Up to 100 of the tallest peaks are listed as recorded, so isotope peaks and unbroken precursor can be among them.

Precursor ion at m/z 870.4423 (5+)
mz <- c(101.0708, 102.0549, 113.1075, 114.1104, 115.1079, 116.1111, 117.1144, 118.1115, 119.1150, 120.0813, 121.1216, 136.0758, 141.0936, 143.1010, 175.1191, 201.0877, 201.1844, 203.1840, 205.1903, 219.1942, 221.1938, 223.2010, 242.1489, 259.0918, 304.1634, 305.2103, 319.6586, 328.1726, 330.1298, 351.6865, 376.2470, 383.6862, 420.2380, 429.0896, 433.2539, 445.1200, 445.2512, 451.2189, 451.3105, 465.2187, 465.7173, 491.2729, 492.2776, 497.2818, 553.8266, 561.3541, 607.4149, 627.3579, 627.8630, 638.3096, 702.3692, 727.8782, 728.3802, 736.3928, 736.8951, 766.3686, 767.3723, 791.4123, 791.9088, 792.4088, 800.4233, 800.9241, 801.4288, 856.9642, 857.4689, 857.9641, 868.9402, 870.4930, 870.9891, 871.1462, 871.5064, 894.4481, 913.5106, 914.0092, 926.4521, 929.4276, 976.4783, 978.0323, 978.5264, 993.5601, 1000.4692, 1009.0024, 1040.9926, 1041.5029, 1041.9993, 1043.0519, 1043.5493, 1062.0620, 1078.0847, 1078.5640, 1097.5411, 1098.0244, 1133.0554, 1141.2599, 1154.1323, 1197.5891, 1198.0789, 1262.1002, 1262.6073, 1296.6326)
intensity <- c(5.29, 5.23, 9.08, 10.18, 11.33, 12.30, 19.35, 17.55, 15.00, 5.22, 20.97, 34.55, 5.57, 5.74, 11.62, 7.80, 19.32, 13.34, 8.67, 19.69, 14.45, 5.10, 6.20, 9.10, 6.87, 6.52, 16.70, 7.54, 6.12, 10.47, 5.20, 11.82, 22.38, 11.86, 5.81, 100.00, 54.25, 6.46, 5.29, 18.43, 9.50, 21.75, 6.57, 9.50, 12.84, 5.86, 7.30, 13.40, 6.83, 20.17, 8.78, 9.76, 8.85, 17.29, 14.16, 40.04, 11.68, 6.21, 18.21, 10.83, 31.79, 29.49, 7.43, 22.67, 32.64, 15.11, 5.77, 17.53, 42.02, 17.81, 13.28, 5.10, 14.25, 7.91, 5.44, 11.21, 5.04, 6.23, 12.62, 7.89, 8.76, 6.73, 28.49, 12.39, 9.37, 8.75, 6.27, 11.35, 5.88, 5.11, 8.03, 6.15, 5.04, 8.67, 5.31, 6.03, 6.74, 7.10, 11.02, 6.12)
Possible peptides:
  (+304.21)-DAM(+15.99)QYASESK(+304.21)DTELAEELLQW(+31.99)FLQEEK(+304.21)R	0.90
Calculated mass: 4347.1985 Da
Bonds covered: 21 of 27
Precursor neutral mass: 4347.175 Da
Explained peaks: 175.1191 -> y1 | 607.4149 -> y2 | 433.2539 -> y4++ | 993.5601 -> y5 | 497.2818 -> y5++ | 553.8266 -> y6++ | 627.3579 -> y7++ | 736.3928 -> y8++ | 800.4233 -> y9++ | 856.9642 -> y10++ | 913.5106 -> y11++ | 978.0323 -> y12++ | 420.2380 -> b1 | 491.2729 -> b2 | 638.3096 -> b3 | 766.3686 -> b4 | 929.4276 -> b5 | 1000.4692 -> b6 | 976.4783 -> b12++ | 1040.9926 -> b13++ | 1097.5411 -> b14++ | 1133.0554 -> b15++ | 1197.5891 -> b16++ | 1262.1002 -> b17++ | 727.8782 -> y8-NH3++ | 791.4123 -> y9-H2O++ | 791.9088 -> y9-NH3++ | 702.3692 -> b4-CH4SO | 201.0877 -> AE internal | 242.1489 -> LQ internal | 259.0918 -> EE internal | 330.1298 -> AEE internal | 101.0708 -> imm Q | 102.0549 -> imm E | 136.0758 -> imm Y | 305.2103 -> intact tag | 113.1075 -> reporter ion | 114.1104 -> reporter ion | 115.1079 -> reporter ion | 116.1111 -> reporter ion | 117.1144 -> reporter ion | 118.1115 -> reporter ion | 119.1150 -> reporter ion | 121.1216 -> reporter ion | 492.2776 -> b2 isotope | 627.8630 -> y7++ isotope | 728.3802 -> y8-NH3++ isotope | 736.8951 -> y8++ isotope | 767.3723 -> b4 isotope | 792.4088 -> y9-NH3++ isotope | 800.9241 -> y9++ isotope | 801.4288 -> y9++ 2nd isotope | 857.4689 -> y10++ isotope | 857.9641 -> y10++ 2nd isotope | 914.0092 -> y11++ isotope | 978.5264 -> y12++ isotope | 1041.5029 -> b13++ isotope | 1041.9993 -> b13++ 2nd isotope | 1098.0244 -> b14++ isotope | 1198.0789 -> b16++ isotope | 1262.6073 -> b17++ isotope

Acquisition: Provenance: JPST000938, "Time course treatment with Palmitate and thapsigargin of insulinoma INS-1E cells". The sample was taken from Rattus rattus. Experimental condition: material: INS-1E insulinoma cells; strain: INS-1E. The proteins were cleaved with trypsin. Acquisition details: instrument LTQ Orbitrap Velos, fragmentation HCD.